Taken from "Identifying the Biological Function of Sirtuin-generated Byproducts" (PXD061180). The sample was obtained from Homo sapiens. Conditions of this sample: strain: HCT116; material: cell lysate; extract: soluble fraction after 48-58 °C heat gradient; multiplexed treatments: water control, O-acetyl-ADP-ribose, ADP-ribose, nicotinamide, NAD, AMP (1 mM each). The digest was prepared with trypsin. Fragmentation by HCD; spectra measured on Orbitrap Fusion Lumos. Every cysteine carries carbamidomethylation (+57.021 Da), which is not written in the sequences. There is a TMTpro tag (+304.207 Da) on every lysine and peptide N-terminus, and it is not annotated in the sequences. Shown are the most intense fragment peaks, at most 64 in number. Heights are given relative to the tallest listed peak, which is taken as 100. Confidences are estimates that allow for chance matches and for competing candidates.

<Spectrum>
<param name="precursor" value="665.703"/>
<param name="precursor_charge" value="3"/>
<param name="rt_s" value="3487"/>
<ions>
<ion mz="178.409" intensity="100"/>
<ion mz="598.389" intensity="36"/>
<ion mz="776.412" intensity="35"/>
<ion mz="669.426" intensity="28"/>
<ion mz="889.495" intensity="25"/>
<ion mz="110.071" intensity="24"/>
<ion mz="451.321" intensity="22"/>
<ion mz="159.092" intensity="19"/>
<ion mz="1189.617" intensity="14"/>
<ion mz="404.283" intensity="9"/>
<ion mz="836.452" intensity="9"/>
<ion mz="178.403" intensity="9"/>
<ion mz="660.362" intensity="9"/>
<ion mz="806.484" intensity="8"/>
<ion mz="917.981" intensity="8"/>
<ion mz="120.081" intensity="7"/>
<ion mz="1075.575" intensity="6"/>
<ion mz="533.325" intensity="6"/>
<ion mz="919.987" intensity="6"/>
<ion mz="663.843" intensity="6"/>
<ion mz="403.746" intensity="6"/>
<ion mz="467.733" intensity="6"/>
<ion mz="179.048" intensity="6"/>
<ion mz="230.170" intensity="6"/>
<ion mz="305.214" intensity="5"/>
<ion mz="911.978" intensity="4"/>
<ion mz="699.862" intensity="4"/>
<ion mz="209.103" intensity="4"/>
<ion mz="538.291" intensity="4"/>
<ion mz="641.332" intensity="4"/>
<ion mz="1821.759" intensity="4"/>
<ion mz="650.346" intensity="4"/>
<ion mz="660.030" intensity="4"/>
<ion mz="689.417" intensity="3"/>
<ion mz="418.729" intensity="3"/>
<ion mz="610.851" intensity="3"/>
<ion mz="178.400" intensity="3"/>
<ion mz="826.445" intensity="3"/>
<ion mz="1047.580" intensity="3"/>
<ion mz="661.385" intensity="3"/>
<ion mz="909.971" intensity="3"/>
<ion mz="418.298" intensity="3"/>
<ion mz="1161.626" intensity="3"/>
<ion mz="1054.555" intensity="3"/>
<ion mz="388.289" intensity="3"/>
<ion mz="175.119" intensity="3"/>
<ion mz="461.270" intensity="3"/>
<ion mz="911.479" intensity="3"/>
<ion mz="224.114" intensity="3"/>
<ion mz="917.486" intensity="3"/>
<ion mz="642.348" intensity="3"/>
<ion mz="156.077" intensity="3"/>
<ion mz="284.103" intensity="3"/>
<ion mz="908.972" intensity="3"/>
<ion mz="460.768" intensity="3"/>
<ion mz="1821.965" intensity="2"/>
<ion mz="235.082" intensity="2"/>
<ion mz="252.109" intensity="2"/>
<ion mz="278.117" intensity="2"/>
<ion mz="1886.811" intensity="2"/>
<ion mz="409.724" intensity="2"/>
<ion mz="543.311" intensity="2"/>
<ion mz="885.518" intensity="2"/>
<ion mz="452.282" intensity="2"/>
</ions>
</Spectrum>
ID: VEQDLWNHAFK [high, 99%]
Chemical formula: C80[13C]14H141N19[15N]4O24; Monoisotopic mass: 1994.0871 Da; Backbone bonds with an ion: 10 of 10; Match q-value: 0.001; From protein: Nonsense-mediated mRNA decay factor SMG7 (SMG7, Q92540); Location: 56-66; Protein's organism: Homo sapiens; Neutral mass: 1994.087 Da; Stretches of unproven order: none
Fragment matches: 110.071 = imm(H), 120.081 = imm(F), 159.092 = imm(W), 209.103 = int. HA, 224.114 = int. NH-CO, 252.109 = int. NH, 305.214 = tag ion, 403.746 = y4++, 404.283 = b1, 451.321 = y1, 460.768 = y5++, 461.270 = y5++ isotope, 533.325 = b2, 598.389 = y2, 660.030 = prec-NH3+++, 661.385 = b3, 663.843 = b8++, 669.426 = y3, 776.412 = b4, 806.484 = y4, 889.495 = b5, 1047.580 = a6, 1075.575 = b6, 1161.626 = a7, 1189.617 = b7